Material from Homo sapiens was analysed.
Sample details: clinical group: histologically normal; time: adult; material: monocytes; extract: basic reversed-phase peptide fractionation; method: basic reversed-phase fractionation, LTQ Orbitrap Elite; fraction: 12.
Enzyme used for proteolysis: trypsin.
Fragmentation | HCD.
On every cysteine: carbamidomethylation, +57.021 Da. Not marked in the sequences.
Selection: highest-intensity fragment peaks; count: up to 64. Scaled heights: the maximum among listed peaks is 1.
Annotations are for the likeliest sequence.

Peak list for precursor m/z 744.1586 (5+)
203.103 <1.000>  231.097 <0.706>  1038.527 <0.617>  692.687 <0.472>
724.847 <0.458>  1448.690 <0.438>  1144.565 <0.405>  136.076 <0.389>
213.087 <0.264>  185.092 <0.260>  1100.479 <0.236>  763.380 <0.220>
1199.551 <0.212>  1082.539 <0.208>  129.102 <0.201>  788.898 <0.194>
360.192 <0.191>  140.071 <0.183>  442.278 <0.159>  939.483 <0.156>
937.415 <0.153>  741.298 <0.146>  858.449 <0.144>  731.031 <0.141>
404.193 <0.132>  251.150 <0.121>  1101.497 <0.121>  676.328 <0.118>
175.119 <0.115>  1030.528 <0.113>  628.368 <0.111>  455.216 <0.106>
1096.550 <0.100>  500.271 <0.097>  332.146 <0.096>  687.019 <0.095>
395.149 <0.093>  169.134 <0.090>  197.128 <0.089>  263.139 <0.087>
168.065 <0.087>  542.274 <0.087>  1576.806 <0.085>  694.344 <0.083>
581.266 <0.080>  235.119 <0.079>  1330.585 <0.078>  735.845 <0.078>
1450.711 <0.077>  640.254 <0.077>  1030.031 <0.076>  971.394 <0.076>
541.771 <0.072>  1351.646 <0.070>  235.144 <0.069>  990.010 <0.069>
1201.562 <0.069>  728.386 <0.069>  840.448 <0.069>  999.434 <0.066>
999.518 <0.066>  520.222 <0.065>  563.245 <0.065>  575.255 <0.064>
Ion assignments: y_1 +R (175.12), y_4 +PGI (442.28), y_8 (858.45), y_10 +SH (1082.54), y_10(2+) (541.77), y_13 +GPN[+0.9840] (1351.65), y_13(2+) (676.33), y_14 +P (1448.69), y_14(2+) (724.85), y_15 +K (1576.81), y_15(2+) (788.90), y_18(2+) +STI (939.48), y_19(2+) +T (990.01), y_20(2+) +P (1038.53), y_20(3+) (692.69), y_21(3+) +D (731.03), y_22(2+) +P (1144.57), y_22(3+) (763.38), b_2 +TE (231.10), b_3 +T (332.15), b_9 (971.39), b_12 +PVY (1330.59), y_8-H2O (840.45), y_20-NH3(2+) (1030.03), b_2-H2O (213.09), b_11-H2O(2+) (575.26), a_2 (203.10), internal PV-CO (169.13), internal SP (185.09), internal PV (197.13), internal PH (235.12), internal VY-CO (235.14), internal VY (263.14), internal PVY (360.19), internal PHC (395.15), internal PTSTI (500.27), internal CPVY (520.22), internal PTSTIK (628.37), immonium Y (136.08), y_10(2+) iso1 (542.27), y_20-NH3(2+) iso1 (1030.53)
Peptide call: TETSASPHCPVYVPDPTSTIKPGPN[+0.9840]SHNSNTPGIR
How sure: high
Mods: deamidation on N25; Calculated mass: 3715.7537 Da; Precursor error: +0.8 ppm; Share of listed intensity explained: 76%; Backbone bonds with an ion: 16 of 34; From protein: Tyrosine-protein kinase HCK (HCK, P08631); Protein positions: 40-74; Protein's organism: Homo sapiens; Observed mass: 3715.757 Da; Order not fixed by the main ion series: T1-E2, S4-C9, P10-Y12, S18-I20, G23-N25, S26-H27, N28-T31, P32-I34